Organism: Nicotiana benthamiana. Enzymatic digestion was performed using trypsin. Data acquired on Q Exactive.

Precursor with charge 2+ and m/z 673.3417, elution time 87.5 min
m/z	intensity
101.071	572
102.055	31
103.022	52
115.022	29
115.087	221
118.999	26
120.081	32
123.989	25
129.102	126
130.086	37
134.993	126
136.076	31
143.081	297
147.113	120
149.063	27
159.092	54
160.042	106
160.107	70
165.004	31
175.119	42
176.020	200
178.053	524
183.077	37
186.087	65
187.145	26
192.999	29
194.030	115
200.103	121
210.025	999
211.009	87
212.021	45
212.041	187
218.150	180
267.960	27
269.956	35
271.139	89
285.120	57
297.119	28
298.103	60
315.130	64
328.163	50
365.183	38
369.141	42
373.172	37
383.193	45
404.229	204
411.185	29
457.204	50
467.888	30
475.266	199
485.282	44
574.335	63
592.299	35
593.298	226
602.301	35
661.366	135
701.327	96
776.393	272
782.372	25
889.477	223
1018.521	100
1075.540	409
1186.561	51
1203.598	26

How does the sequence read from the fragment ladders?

At charge 2+, a precursor m/z of 673.3417 gives a neutral mass of 1344.669 Da.

Stepping through the y ions from the C-terminus, beginning from water plus a proton (19.018):
y1 147.113: +128.095 = K
y2 218.150: +71.037 = A
y3 404.229: +186.079 = W
y4 475.266: +71.037 = A
y5 574.335: +99.069 = V
y6 661.366: +87.031 = S
y7 776.393: +115.027 = D
y8 889.477: +113.084 = L/I
y9 1018.521: +129.044 = E
y10 1075.540: +57.019 = G
y11 1203.598: +128.058 = Q
From the final y ion to the whole peptide (MH+): 142.08 = possibly A + A

b ladder (N-terminus first), start = proton (1.007):
b2 143.081: +142.074 = possibly A + A
b3 271.139: +128.058 = Q
b4 328.163: +57.024 = G
b5 457.204: +129.041 = E

So far the sequence reads [142.074 Da]QGELDSVAWAK, with masses in place of the unread parts. L stands for leucine or isoleucine, which have the same mass.

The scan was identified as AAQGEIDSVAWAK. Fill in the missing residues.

AA accounts for the 142.074 gap (calc. 142.074).
Its calculated mass is 1344.667 Da, and the precursor gives 1344.669.

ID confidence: firm, 99%
What each peak is: 101.071 -> imm Q | 102.055 -> imm E | 115.087 -> a2 | 129.102 -> y1-H2O | 130.086 -> y1-NH3 | 143.081 -> b2 | 147.113 -> y1 | 159.092 -> imm W | 186.087 -> internal QG | 200.103 -> internal AQ | 218.150 -> y2 | 271.139 -> b3 | 297.119 -> internal QGE-H2O | 315.130 -> internal QGE | 328.163 -> b4 | 373.172 -> internal DSVA | 404.229 -> y3 | 457.204 -> b5 | 475.266 -> y4 | 574.335 -> y5 | 593.298 -> y11-H2O++ | 602.301 -> y11++ | 661.366 -> y6 | 776.393 -> y7 | 889.477 -> y8 | 1018.521 -> y9 | 1075.540 -> y10 | 1203.598 -> y11